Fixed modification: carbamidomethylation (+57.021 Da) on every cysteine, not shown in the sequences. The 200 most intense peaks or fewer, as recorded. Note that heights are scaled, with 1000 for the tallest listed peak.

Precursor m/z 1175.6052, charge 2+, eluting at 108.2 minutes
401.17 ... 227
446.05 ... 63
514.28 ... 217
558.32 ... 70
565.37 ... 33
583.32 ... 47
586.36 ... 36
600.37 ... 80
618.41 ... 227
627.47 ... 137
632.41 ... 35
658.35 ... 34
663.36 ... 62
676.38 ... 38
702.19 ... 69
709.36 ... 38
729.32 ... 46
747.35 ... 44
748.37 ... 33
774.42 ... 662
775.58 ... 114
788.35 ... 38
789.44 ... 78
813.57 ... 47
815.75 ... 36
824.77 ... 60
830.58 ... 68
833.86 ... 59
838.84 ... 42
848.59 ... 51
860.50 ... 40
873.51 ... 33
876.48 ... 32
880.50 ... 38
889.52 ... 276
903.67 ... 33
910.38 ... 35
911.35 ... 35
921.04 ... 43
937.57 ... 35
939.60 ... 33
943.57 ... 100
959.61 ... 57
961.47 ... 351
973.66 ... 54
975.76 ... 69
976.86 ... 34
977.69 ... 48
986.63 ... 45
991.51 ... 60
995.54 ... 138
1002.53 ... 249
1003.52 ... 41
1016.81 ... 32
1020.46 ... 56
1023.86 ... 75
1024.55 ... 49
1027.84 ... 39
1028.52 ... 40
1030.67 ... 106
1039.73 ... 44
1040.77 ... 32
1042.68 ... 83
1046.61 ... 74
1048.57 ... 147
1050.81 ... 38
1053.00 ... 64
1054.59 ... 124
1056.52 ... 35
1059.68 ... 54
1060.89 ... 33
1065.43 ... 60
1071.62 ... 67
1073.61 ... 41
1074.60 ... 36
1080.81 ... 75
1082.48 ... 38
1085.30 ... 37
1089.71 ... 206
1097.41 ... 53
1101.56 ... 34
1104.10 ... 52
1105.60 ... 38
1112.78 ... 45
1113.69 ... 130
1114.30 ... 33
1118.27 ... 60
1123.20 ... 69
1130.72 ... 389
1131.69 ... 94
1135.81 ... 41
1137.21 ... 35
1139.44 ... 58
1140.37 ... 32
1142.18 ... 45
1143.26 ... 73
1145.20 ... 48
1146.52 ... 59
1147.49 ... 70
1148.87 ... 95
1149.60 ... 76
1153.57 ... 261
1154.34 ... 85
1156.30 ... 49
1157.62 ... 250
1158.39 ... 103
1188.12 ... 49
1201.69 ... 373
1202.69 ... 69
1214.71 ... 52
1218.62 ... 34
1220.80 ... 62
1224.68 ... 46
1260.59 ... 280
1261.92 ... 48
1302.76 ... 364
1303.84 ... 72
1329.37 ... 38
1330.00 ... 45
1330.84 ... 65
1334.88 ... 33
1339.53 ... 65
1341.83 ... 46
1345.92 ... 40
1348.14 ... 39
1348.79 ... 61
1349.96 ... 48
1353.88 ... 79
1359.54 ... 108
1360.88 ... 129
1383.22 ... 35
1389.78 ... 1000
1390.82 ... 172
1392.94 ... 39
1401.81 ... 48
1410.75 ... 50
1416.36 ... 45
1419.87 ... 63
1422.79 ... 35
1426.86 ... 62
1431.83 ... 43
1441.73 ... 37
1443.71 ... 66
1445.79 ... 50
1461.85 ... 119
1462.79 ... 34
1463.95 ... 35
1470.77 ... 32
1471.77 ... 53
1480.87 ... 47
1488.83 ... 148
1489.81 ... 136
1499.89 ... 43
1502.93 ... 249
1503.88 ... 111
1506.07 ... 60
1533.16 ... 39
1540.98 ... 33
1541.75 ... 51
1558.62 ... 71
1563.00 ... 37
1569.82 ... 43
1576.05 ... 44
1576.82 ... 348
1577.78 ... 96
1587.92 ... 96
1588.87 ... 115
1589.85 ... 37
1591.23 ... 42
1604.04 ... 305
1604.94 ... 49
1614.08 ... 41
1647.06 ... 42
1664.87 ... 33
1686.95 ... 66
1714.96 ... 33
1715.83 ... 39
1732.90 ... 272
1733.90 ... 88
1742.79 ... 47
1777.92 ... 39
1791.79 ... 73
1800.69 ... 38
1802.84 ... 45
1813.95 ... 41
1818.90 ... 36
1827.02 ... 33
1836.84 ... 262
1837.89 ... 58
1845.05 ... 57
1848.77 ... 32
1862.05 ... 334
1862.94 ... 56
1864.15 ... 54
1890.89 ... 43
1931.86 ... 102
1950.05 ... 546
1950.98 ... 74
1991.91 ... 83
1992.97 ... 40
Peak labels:
- y3, 401.17
- y4, 514.28
- y5, 627.47
- y6, 774.42
- y7, 889.52
- y8, 1002.53
- y9, 1130.72
- y10, 1201.69
- y11, 1302.76
- y12, 1389.78
- y13, 1502.93
- y14, 1604.04
- y15, 1732.90
- y16, 1862.05
- y17++, 995.54
- y19++, 1089.71
- b6, 618.41
- b7, 747.35
- b9, 961.47
- b10, 1048.57
- b11, 1149.60
- b13, 1348.79
- b14, 1461.85
- b15, 1576.82
- b17, 1836.84
- b18, 1950.05
- y9-NH3, 1113.69
- y15-H2O, 1714.96
- b6-H2O, 600.37
- b7-H2O, 729.32
- b9-H2O, 943.57
- b10-H2O, 1030.67
- b14-H2O, 1443.71
- b17-H2O, 1818.90
- y6 isotope, 775.58
- y8 isotope, 1003.52
- y9 isotope, 1131.69
- y11 isotope, 1303.84
- b13 isotope, 1349.96
- y12 isotope, 1390.82
- b14 isotope, 1462.79
- y13 isotope, 1503.88
- b15 isotope, 1577.78
- y14 isotope, 1604.94
- y15 isotope, 1733.90
- b17 isotope, 1837.89
- y16 isotope, 1862.94
- b18 isotope, 1950.98
Proposed sequence: TAMGKEETLSTAQLDFLLPER
Certainty: 99%
Modified residues: none; Chemical formula: C102H168N26O35S; Calculated mass: 2349.1886 Da; Intensity explained: 52%; Source protein: Threonine--tRNA ligase (thrS, A6QHL6); Residues: 478-498; Neutral mass: 2349.196 Da

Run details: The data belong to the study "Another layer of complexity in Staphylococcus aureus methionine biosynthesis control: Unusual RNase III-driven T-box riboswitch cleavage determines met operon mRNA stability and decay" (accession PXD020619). The sample derives from Staphylococcus aureus subsp. aureus str. Newman. Sample conditions: strain: Newman; material: cells; medium: chemically defined medium without methionine; treatment: methionine addition after methionine deprivation; dose: 10 mM methionine; time: 240 min after methionine addition; method: Orbitrap Elite, label-free. The proteins had been digested by trypsin. The technique used to fragment the peptides was CID. Expect fragment mass errors of up to 0.5 m/z.